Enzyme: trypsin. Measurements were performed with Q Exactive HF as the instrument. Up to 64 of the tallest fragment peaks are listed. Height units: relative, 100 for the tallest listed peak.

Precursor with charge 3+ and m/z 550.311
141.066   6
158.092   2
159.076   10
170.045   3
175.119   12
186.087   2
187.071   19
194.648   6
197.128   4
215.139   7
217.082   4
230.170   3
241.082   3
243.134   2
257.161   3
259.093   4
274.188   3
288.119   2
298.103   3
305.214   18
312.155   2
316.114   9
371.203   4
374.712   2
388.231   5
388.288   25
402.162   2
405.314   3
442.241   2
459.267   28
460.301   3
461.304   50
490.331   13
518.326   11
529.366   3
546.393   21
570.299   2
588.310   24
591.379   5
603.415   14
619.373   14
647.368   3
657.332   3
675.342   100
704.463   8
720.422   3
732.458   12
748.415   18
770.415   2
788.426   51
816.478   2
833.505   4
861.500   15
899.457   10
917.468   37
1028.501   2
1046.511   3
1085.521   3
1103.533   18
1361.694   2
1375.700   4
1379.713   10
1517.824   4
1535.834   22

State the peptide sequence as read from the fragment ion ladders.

With a charge of 3+, the precursor at m/z 550.311 amounts to 1647.911 Da as a neutral molecule.

Reading the y ions from the C-terminus, with water plus a proton (19.018) as the start:
y1 175.119: +156.101 = R
y2 274.188: +99.069 = V
y3 388.231: +114.043 = N
y4 459.267: +71.036 = A
y5 588.310: +129.043 = E
y6 675.342: +87.032 = S
y7 788.426: +113.084 = L/I
y8 917.468: +129.042 = E
y9 1046.511: +129.043 = E
y10 1103.533: +57.022 = G
y11 1535.834: +432.301 = K(+304.21)
MH+ - last y ion: 113.08 = L/I

The b-ion series, read from the N-terminus, with a start of 1.007 (one proton):
b2 546.393: +545.386 = a gap (could be K(+304.21) + L/I, in either order)
b3 603.415: +57.022 = G
b4 732.458: +129.043 = E
b5 861.500: +129.042 = E

The matched peptide reads IK[+304.2071]GEELSEANVR and has a calculated mass of 1647.912 Da. Telling L from I takes more than these masses.

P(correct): 0.99
Explained peaks: 675.342 is y6 | 788.426 is y7 | 917.468 is y8 | 459.267 is y4 | 588.310 is y5 | 1535.834 is y11 | 546.393 is b2 | 187.071 is int(GE) | 305.214 is whole tag | 748.415 is int(K[+304.2071]GEE) | 1103.533 is y10 | 861.500 is b5 | 603.415 is b3 | 619.373 is int(K[+304.2071]GE) | 490.331 is int(K[+304.2071]G) | 175.119 is y1 | 732.458 is b4 | 159.076 is int(GE-CO) | 899.457 is y8-H2O | 316.114 is int(GEE) | 704.463 is a4 | 215.139 is int(EL-CO) | 388.231 is y3 | 833.505 is a5 | 1517.824 is y11-H2O | 259.093 is int(EE) | 371.203 is y3-NH3 | 217.082 is int(SE) | 657.332 is y6-H2O | 274.188 is y2 | 257.161 is y2-NH3 | 1046.511 is y9 | 1085.521 is y10-H2O | 241.082 is int(EE-H2O) | 529.366 is b2-NH3 | 298.103 is int(GEE-H2O) | 570.299 is y5-H2O | 243.134 is int(EL) | 402.162 is int(SEAN) | 1028.501 is y9-H2O | 770.415 is y7-H2O | 158.092 is y1-NH3 | 288.119 is int(SEA) | 442.241 is y4-NH3 | 186.087 is int(AN)